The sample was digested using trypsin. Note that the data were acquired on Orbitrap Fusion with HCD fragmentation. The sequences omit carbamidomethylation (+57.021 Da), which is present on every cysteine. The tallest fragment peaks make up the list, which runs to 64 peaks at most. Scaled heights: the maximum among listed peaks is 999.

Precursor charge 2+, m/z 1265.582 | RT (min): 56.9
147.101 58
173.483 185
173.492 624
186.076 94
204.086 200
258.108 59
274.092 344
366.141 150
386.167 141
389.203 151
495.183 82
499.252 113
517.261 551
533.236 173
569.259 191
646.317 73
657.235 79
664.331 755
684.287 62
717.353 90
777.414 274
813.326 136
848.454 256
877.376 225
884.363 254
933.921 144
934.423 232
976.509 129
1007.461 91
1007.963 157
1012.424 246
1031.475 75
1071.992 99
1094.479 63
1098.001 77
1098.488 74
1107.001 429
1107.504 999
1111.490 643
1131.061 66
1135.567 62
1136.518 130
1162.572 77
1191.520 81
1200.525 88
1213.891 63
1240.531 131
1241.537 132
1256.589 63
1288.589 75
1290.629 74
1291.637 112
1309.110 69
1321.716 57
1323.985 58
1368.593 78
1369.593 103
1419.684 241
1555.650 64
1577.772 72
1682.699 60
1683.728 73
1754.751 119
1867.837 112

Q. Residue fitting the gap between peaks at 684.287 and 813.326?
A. That is a gap of 129.039, so it matches glutamate (E) (residue mass 129.043).

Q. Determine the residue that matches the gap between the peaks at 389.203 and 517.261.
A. Measured gap 128.058 versus residue mass 128.059: a match to glutamine (Q).

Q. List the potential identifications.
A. DPDAGIDEAQVEQDAQALFQAGEL (99%)

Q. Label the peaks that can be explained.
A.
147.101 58 none
173.483 185 none
173.492 624 none
186.076 94 none
204.086 200 none
258.108 59 int EQ
274.092 344 none
366.141 150 none
386.167 141 int DAQA
389.203 151 y4
495.183 82 none
499.252 113 y5-H2O
517.261 551 y5
533.236 173 none
569.259 191 b6
646.317 73 y6-H2O
657.235 79 none
664.331 755 y6
684.287 62 b7
717.353 90 none
777.414 274 y7
813.326 136 b8
848.454 256 y8
877.376 225 none
884.363 254 b9
933.921 144 none
934.423 232 none
976.509 129 y9
1007.461 91 none
1007.963 157 none
1012.424 246 b10
1031.475 75 none
1071.992 99 none
1094.479 63 none
1098.001 77 none
1098.488 74 none
1107.001 429 none
1107.504 999 none
1111.490 643 b11
1131.061 66 none
1135.567 62 none
1136.518 130 none
1162.572 77 y11
1191.520 81 none
1200.525 88 none
1213.891 63 none
1240.531 131 b12
1241.537 132 b12 iso1
1256.589 63 none
1288.589 75 none
1290.629 74 y12
1291.637 112 y12 iso1
1309.110 69 none
1321.716 57 none
1323.985 58 none
1368.593 78 b13
1369.593 103 b13 iso1
1419.684 241 y13
1555.650 64 none
1577.772 72 none
1682.699 60 b16
1683.728 73 none
1754.751 119 none
1867.837 112 none

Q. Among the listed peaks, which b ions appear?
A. b6, b7, b8, b9, b10, b11, b12, b13 and b16.

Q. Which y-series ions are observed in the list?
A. y4, y5, y6, y7, y8, y9, y11, y12 and y13.

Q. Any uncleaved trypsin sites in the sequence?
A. It has none.

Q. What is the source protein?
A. Annexin A5 (ANXA5, P08758), residues 162 to 185.